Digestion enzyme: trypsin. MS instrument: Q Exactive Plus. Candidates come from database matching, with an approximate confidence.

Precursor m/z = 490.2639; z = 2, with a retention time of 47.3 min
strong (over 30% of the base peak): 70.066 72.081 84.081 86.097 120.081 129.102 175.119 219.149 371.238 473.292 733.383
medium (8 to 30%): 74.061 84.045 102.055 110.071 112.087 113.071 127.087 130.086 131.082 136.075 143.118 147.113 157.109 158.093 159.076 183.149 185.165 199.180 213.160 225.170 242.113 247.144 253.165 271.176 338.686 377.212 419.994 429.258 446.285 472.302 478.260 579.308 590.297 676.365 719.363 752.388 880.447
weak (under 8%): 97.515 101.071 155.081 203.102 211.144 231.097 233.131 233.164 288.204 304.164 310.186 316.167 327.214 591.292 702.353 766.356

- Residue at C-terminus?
  Residue: arginine (R).

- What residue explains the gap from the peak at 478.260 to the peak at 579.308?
  The step is 101.048; threonine (T) has residue mass 101.048 and matches it.

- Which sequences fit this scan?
  VFGPTTTTR (99%)

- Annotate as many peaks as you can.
  175.119 is y(1); 377.212 is y(3); 478.260 is y(4); 579.308 is y(5); 676.365 is y(6); 338.686 is y(6)(2+); 733.383 is y(7); 880.447 is y(8); 247.144 is b(2); 304.164 is b(3); 157.109 is y(1)-18; 158.093 is y(1)-17; 219.149 is a(2); 127.087 is GP-28 internal; 155.081 is GP internal; 203.102 is TT internal; 70.066 is P immonium; 72.081 is V immonium; 74.061 is T immonium; 112.087 is R-17 immonium; 120.081 is F immonium

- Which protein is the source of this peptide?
  Kinesin-like protein KIN-7K, chloroplastic (KIN7K, F4J8L3), residues 115 to 123; number of other genes with the same peptide: 10.